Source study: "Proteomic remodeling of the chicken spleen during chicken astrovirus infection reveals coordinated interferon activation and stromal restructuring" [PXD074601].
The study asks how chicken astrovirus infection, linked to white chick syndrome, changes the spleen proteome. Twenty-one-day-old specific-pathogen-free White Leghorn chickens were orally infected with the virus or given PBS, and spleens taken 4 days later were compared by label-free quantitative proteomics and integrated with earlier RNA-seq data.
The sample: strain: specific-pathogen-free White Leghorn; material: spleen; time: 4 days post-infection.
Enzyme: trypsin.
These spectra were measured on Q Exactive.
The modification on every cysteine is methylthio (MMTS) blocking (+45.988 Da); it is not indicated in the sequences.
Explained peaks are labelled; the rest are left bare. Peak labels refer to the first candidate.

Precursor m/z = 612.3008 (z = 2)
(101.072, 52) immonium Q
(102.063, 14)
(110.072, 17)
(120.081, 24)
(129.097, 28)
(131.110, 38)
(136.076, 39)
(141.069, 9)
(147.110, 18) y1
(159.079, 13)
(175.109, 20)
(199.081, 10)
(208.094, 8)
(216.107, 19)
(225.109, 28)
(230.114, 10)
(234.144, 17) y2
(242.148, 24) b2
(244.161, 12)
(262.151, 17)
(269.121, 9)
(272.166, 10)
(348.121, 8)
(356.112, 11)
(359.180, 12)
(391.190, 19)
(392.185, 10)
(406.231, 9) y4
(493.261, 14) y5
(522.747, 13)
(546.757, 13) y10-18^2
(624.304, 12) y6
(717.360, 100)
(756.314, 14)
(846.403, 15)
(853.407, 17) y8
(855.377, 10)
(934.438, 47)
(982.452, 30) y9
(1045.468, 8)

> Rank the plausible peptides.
{"LQETQMSTASK": "99%"}